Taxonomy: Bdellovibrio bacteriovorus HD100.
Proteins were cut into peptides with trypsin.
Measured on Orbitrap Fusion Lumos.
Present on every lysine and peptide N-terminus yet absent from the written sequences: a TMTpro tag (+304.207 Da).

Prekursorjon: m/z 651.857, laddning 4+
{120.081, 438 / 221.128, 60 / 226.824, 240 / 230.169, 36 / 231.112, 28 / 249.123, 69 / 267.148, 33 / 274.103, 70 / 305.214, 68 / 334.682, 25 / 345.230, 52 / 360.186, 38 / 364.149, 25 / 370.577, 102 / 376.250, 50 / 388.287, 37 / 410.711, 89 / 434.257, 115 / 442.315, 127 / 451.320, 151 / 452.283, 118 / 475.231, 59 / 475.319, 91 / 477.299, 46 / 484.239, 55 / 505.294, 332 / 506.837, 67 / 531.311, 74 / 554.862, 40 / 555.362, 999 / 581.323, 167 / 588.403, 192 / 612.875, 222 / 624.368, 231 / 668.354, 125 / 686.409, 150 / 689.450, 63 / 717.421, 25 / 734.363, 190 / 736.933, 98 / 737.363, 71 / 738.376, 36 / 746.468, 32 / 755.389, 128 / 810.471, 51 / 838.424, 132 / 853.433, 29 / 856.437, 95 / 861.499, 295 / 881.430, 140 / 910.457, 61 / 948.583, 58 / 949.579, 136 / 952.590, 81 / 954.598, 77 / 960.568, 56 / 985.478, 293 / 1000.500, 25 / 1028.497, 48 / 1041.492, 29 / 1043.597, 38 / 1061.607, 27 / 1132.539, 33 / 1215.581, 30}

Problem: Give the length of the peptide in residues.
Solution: 14 residues long.

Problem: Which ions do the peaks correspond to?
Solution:
451.320: y1 +K
442.315: y2(2+) +K
506.837: y3(2+) +E
555.362: y4(2+) +P
370.577: y4(3+)
612.875: y5(2+) +D
686.409: y6(2+) +F
736.933: y7(2+) +T
810.471: y8(2+) +F
452.283: b1 +F
581.323: b2 +E
668.354: b3 +S
755.389: b4 +S
856.437: b5 +T
985.478: b6 +E
1132.539: b7 +F
838.424: b5-18
1215.581: b8-18
221.128: int(FT-28)
231.112: int(FT-18)
249.123: int(FT)
364.149: int(TFD)
120.081: immonium F
305.214: tag ion

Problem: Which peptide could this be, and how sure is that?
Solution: FESSTEFTFDPEKK [99%]

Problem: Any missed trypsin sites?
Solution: 1, C-terminal to K13.